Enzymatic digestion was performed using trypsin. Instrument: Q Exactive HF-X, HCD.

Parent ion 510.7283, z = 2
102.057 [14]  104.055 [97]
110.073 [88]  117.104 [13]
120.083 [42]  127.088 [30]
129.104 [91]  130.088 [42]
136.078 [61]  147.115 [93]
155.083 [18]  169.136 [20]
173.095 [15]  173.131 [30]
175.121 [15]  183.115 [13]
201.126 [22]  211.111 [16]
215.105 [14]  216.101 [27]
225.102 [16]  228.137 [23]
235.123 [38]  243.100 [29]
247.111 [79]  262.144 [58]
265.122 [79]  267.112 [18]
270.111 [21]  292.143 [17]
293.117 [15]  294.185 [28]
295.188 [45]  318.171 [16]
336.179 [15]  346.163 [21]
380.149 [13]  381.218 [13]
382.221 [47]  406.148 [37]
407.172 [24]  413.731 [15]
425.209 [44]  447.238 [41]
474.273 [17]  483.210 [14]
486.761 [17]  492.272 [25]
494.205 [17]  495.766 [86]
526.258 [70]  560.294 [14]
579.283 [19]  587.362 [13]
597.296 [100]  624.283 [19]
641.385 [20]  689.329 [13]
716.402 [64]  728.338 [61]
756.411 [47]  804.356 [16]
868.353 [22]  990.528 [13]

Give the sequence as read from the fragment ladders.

Precursor record: m/z 510.7283 | charge 2+ | neutral mass 1019.442 Da.

We read the y series from the C-terminus, starting from water plus a proton (19.018):
y1 147.115: +128.097 = K
y2 262.144: +115.029 = D
y3 425.209: +163.065 = Y
y4 526.258: +101.049 = T
y5 597.296: +71.038 = A
y6 728.338: +131.042 = M
Beyond the last y ion, up to the whole peptide (MH+): 292.11 = a gap consistent with E + Y

These singly charged ions give only part of the sequence: [292.11 Da]MATYDK.

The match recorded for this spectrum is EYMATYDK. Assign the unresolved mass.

The gap of 292.11 is EY, calculated 292.106.
The peptide's calculated mass is 1019.427 Da.

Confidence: near certain
Labelled peaks: {"597.30": "y5", "104.06": "M immonium", "147.12": "y1", "129.10": "y1-H2O", "265.12": "a2", "526.26": "y4", "136.08": "Y immonium", "728.34": "y6", "262.14": "y2", "425.21": "y3", "130.09": "y1-NH3", "406.15": "b3-H2O", "579.28": "y5-H2O", "293.12": "b2", "102.06": "a1", "380.15": "int(TYD)"}